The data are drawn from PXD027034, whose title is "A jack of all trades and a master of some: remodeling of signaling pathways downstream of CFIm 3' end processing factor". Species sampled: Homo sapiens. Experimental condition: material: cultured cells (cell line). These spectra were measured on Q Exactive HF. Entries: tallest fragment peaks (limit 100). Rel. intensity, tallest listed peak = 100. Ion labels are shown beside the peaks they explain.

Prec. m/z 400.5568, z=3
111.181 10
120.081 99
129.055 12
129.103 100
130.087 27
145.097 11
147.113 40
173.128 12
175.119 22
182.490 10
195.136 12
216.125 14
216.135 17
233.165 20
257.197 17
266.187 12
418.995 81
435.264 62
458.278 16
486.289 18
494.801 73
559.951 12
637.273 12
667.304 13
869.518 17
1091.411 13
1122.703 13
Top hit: unknown